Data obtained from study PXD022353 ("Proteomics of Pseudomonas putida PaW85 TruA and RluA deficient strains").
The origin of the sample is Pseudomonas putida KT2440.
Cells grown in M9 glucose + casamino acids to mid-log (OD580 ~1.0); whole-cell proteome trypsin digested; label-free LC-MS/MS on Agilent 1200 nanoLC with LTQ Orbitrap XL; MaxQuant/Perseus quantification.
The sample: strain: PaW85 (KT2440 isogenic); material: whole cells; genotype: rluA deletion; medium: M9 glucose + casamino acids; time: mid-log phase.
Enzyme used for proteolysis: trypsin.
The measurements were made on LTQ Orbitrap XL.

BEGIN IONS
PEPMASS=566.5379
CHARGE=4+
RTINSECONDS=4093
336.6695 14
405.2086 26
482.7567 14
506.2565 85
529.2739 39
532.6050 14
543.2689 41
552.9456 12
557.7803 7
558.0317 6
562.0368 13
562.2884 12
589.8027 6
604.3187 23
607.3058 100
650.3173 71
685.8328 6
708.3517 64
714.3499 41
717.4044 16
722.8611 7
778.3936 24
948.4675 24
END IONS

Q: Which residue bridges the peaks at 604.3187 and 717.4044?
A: The step is 113.0857; leucine or isoleucine (L/I) has residue mass 113.0841 and matches it.

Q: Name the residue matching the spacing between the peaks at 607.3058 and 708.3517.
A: A gap of 101.0459 fits threonine (T), residue mass 101.0477.

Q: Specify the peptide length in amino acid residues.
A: 20 residues in total.

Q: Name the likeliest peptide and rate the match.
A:
1. YRNIGIC(+57.02)AHVDAGKTTTTER | almost certain

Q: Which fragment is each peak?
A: 405.2086 = y3 | 482.7567 = y9++ | 506.2565 = y4 | 543.2689 = b9++ | 552.9456 = b15+++ | 562.0368 = precursor-H2O++++ | 562.2884 = precursor-H2O++++ isotope | 589.8027 = y11++ | 604.3187 = b5 | 607.3058 = y5 | 650.3173 = b11++ | 685.8328 = b12++ | 708.3517 = y6 | 714.3499 = b13++ | 717.4044 = b6 | 778.3936 = b14++ | 948.4675 = b8